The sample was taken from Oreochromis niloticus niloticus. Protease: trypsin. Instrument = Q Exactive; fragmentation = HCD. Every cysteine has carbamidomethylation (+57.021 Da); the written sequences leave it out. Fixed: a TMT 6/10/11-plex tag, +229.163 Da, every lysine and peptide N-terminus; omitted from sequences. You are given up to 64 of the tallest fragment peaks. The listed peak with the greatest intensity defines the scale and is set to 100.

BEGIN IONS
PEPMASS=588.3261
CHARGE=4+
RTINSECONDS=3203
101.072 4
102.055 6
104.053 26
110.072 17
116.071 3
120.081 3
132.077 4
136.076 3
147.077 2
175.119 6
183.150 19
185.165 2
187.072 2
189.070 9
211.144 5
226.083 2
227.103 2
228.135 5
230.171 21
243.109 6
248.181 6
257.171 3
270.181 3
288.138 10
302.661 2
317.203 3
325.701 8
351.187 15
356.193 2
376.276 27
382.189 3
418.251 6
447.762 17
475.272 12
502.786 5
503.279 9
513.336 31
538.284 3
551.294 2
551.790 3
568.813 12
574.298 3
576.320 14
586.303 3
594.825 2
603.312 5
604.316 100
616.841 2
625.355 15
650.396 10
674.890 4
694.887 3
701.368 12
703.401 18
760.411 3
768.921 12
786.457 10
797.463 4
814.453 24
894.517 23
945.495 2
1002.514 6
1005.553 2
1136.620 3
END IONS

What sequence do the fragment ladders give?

The precursor at m/z 588.3261 with charge 4+ has a neutral mass of 2349.275 Da.

The y series goes from the C-terminus, and its starting value is water plus a proton (19.018):
y1 376.276: +357.258 = K(+229.16)
y2 513.336: +137.060 = H
y3 650.396: +137.060 = H
y4 797.463: +147.067 = F
y5 894.517: +97.054 = P
y7 1136.620: +242.103 = possibly N + Q
From the last y ion to the intact peptide (MH+): 1213.66 = a stretch that the mass alone does not identify

b ladder (N-terminus first), start = proton (1.007):
b1 317.203: +316.196 = S with the terminal +229.16
b2 418.251: +101.048 = T
b3 475.272: +57.021 = G
b4 604.316: +129.044 = E
b5 701.368: +97.052 = P
b6 814.453: +113.085 = L/I
b7 945.495: +131.042 = M
b8 1002.514: +57.019 = G

Across the two ladders, b 1002.514 to the complement of y 1136.620: 212.16 = possibly L/I + V

Result: STGEPLMG[gap 212.16][gap 242.103]PFHHK, incomplete where a mass is shown. Any L could be I.

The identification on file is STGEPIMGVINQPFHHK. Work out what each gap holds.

VI accounts for the 212.16 gap (calc. 212.152).
NQ accounts for the 242.103 gap (calc. 242.102).
Calculated mass 2349.267 Da; observed 2349.275 Da.

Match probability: 99%
Matched peaks: 376.276 y1, 513.336 y2, 257.171 y2^2+, 650.396 y3, 325.701 y3^2+, 797.463 y4, 894.517 y5, 447.762 y5^2+, 1136.620 y7, 568.813 y7^2+, 625.355 y8^2+, 674.890 y9^2+, 703.401 y10^2+, 768.921 y11^2+, 317.203 b1, 418.251 b2, 475.272 b3, 604.316 b4, 701.368 b5, 814.453 b6, 945.495 b7, 1002.514 b8, 1005.553 y6-NH3, 503.279 y6-NH3^2+, 616.841 y8-NH3^2+, 694.887 y10-NH3^2+, 760.411 y11-NH3^2+, 586.303 b4-H2O, 576.320 a4, 786.457 a6, 183.150 int PI-CO, 187.072 int GE, 189.070 int MG, 211.144 int PI, 227.103 int EP, 228.135 int IN, 243.109 int NQ, 270.181 int GVI, 288.138 int MGV, 356.193 int INQ, 382.189 int PFH, 101.072 Imm-Q, 102.055 Imm-E, 104.053 Imm-M, 110.072 Imm-H, 120.081 Imm-F, 230.171 tag ion